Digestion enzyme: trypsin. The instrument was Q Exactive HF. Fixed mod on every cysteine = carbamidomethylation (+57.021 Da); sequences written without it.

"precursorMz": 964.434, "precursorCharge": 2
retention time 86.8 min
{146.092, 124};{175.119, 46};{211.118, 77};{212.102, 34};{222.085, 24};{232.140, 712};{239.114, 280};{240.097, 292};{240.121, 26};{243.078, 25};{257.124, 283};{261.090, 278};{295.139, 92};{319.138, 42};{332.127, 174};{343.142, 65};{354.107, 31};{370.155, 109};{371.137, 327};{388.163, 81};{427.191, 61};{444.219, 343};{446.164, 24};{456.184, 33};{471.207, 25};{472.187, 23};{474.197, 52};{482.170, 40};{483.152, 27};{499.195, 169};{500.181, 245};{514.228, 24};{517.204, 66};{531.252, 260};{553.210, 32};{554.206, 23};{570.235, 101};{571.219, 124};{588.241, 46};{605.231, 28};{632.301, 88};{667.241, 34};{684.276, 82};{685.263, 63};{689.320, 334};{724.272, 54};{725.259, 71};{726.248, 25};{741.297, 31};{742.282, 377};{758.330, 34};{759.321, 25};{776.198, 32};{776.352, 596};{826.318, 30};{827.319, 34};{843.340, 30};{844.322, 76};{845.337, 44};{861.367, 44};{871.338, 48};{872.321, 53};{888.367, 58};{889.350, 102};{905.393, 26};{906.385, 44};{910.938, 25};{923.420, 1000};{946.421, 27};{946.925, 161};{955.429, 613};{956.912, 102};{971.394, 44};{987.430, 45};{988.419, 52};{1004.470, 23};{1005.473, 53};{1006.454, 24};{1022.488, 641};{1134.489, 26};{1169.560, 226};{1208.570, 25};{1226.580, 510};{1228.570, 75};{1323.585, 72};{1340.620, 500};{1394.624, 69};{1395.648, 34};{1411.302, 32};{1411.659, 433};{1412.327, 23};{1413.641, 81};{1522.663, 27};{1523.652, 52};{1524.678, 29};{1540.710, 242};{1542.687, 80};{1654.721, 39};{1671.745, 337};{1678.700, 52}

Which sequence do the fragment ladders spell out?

The neutral mass calculated from the precursor m/z 964.434 and charge 2+ is 1926.853 Da.

In the y series, reading runs from the C-terminus and begins at water plus a proton (19.018):
y1 175.119: +156.101 = R
y2 232.140: +57.021 = G
y4 444.219: +212.079 = a gap that may be D + P (this step gives no order)
y5 531.252: +87.033 = S
y6 632.301: +101.049 = T
y7 689.320: +57.019 = G
y8 776.352: +87.032 = S
y9 923.420: +147.068 = F
y10 1022.488: +99.068 = V
y11 1169.560: +147.072 = F
y12 1226.580: +57.020 = G
y13 1340.620: +114.040 = N
y14 1411.659: +71.039 = A
y15 1540.710: +129.051 = E
y16 1671.745: +131.035 = M
From the end of the y ladder to the whole peptide (MH+): 256.12 = maybe Q + Q

b ladder, starting at 1.007 for a proton, read from the N-terminus:
b2 257.124: +256.117 = maybe Q + Q
b3 388.163: +131.039 = M
b4 517.204: +129.041 = E
b5 588.241: +71.037 = A
b? 906.385: +318.144 = an unassigned stretch

From these steps alone: (256.117 Da)MEANGFVFSGTS(212.079 Da)GR.

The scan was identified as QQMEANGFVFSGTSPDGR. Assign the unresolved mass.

Gap 256.117 -> QQ (256.117)
Gap 212.079 -> PD (212.080)
Total: 1926.853 Da calculated, 1926.853 Da from the precursor.

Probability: 99%
Ions assigned: 175.12 -> y1, 232.14 -> y2, 239.11 -> b2-H2O, 240.10 -> b2-NH3, 243.08 -> int. ME-H2O, 257.12 -> b2, 261.09 -> int. ME, 319.14 -> int. NGF, 332.13 -> int. MEA, 370.16 -> b3-H2O, 371.14 -> b3-NH3, 388.16 -> b3, 427.19 -> y4-NH3, 444.22 -> y4, 499.20 -> b4-H2O, 500.18 -> b4-NH3, 514.23 -> y5-NH3, 517.20 -> b4, 531.25 -> y5, 570.24 -> b5-H2O, 571.22 -> b5-NH3, 588.24 -> b5, 632.30 -> y6, 684.28 -> b6-H2O, 685.26 -> b6-NH3, 689.32 -> y7, 741.30 -> b7-H2O, 742.28 -> b7-NH3, 776.35 -> y8, 888.37 -> b8-H2O, 889.35 -> b8-NH3, 906.39 -> b8, 923.42 -> y9, 955.43 -> p-H2O(2+), 987.43 -> b9-H2O, 988.42 -> b9-NH3, 1004.47 -> y10-H2O, 1022.49 -> y10, 1169.56 -> y11, 1208.57 -> y12-H2O, 1226.58 -> y12, 1323.59 -> y13-NH3, 1340.62 -> y13, 1394.62 -> y14-NH3, 1411.66 -> y14, 1540.71 -> y15, 1654.72 -> y16-NH3, 1671.75 -> y16